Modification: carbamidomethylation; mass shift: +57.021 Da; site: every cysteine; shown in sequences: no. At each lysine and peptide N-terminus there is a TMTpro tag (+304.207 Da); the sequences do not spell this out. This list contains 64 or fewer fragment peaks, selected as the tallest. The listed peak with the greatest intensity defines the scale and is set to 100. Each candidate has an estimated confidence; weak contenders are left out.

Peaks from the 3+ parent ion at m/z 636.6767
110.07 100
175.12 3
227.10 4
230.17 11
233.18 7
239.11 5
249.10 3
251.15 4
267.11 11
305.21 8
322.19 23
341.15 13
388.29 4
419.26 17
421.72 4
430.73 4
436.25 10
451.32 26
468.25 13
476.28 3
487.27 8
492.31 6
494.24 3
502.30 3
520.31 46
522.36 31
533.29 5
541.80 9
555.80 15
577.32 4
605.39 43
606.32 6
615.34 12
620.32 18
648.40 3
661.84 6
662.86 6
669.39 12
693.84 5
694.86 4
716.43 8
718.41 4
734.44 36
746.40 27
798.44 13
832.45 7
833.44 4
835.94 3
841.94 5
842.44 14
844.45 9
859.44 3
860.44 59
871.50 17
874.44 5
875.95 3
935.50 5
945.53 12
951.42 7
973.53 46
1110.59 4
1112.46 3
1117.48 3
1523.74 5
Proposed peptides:
1. NTPENLHEM(ox)AK - almost certain
Mods: oxidation on M9
Monoisotopic mass: 1907.0068 Da
Matched intensity: 79%
Bonds covered: 9 of 10
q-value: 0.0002
Protein match: Endoribonuclease LACTB2 (LACTB2, Q53H82)
Residues: 248-258
Species: Homo sapiens
Order not shown by the fragments: P3-E4
Assignments: 451.32 y1 +K, 522.36 y2 +A, 669.39 y3 +M(ox), 798.44 y4 +E, 935.50 y5 +H, 468.25 y5^2, 694.86 y9^2, 419.26 b1 +N, 520.31 b2 +T, 746.40 b4 +PE, 860.44 b5 +N, 973.53 b6 +L, 1110.59 b7 +H, 555.80 b7^2, 620.32 b8^2 +E, 693.84 b9^2 +M(ox), 605.39 y3-CH4SO, 734.44 y4-CH4SO, 871.50 y5-CH4SO, 436.25 y5-CH4SO^2, 662.86 y9-CH4SO^2, 502.30 b2-H2O, 492.31 a2, 718.41 a4, 832.45 a5, 945.53 a6, 615.34 p-CH4SO^3, 227.10 internal-PE, 239.11 internal-HE-CO, 249.10 internal-HE-H2O, 251.15 internal-LH, 267.11 internal-HE, 341.15 internal-PEN, 494.24 internal-ENLH, 110.07 imm H, 305.21 intact tag

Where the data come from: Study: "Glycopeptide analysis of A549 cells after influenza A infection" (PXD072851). Cells lysed in strong lysis buffer, trypsin digestion, TMT labelling, glycopeptide enrichment with phenylboronic acid beads (glyco proteome), off-line pre-fractionation, nano-LC-MS/MS on Orbitrap (Q Exactive Plus / Exploris 480). Sample conditions: organism: Homo sapiens; influenza A virus; strain: A549; material: cells; fraction: F14. Protease: trypsin. Fragment ions were generated by HCD.